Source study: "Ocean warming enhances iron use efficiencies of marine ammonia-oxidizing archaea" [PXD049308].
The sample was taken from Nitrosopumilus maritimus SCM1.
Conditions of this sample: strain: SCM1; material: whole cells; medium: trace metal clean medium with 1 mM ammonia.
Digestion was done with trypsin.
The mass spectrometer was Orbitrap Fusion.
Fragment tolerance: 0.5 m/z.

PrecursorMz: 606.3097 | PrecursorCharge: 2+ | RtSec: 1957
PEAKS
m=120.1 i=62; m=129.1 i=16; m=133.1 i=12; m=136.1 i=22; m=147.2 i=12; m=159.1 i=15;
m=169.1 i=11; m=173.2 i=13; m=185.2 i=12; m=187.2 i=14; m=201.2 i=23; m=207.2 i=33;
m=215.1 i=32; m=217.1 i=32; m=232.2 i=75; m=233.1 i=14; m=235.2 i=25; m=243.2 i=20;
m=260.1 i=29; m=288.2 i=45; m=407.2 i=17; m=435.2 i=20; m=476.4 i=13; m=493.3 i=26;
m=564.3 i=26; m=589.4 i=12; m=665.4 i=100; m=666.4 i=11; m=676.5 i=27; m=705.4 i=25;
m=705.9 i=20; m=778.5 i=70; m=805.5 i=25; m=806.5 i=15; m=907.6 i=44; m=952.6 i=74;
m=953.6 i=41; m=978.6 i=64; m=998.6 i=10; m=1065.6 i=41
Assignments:
y4 476.4
y5 589.4
y6 676.5
y7 805.5
y8 952.6
b2 260.1
b3 407.2
a1 133.1
a2 232.2
immonium F 120.1
y7 M+1 806.5
y8 M+1 953.6
Sequences that fit:
1. C(+57.02)VFESILTSR (firm, 99%)
Monoisotopic mass: 1210.6016 Da | Error: +2.7 ppm | Share of listed intensity explained: 34% | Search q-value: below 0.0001 | Protein match: Metal dependent phosphohydrolase (Nmar_1706, A9A2S5) | Observed mass: 1210.605 Da